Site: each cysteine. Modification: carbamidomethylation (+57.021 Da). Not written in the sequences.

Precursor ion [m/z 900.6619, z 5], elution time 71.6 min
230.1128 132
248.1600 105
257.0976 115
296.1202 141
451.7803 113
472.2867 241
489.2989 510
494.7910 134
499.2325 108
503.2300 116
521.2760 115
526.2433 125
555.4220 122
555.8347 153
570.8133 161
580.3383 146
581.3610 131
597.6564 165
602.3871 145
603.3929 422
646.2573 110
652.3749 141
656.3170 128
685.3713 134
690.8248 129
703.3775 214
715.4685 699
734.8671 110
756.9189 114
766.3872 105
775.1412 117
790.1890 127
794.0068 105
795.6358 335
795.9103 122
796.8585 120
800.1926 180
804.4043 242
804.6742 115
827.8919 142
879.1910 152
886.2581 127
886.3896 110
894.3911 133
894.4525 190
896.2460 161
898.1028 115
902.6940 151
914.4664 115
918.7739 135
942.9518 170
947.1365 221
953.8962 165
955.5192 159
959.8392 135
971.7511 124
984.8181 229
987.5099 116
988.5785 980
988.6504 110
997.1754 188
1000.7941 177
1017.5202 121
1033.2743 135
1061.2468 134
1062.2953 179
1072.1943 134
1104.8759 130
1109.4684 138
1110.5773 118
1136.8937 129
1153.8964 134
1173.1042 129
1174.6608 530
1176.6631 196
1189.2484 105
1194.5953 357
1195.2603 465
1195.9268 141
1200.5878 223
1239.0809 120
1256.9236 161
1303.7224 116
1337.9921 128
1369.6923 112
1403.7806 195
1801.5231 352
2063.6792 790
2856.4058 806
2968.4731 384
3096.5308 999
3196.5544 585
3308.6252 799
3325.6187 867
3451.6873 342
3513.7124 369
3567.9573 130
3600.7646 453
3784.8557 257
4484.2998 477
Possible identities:
- LKQESDQLVLNQHPASDKIEAYMDTLQTQWSWILQITK, probability 90%
Explained intensity: 31%
Cleavages seen: 11 of 37
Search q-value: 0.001
Organism: Homo sapiens
Neutral mass: 4498.273 Da
Stretches of unproven order: L1-V9, L10-A21, Y22-D24, T25-L26, T28-Q29, S31-W32, Q35-I36, T37-K38
Annotation: 248.1600 y2+; 489.2989 y4+; 602.3871 y5+; 715.4685 y6+; 988.5785 y8+; 494.7910 y8++; 1174.6608 y9+; 1403.7806 y11+; 521.2760 b9++; 1173.1042 b21++; 918.7739 b24+++; 2968.4731 b26+; 3096.5308 b27+; 3325.6187 b29+; 3784.8557 b32+; 987.5099 y16-H2O++; 3308.6252 b29-NH3+

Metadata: organism=Homo sapiens. Conditions of this sample: strain: FreeStyle 293-F; material: cells; treatment: glucagon (1-29); dose: 1 µM; time: 10 min. The digestion used trypsin.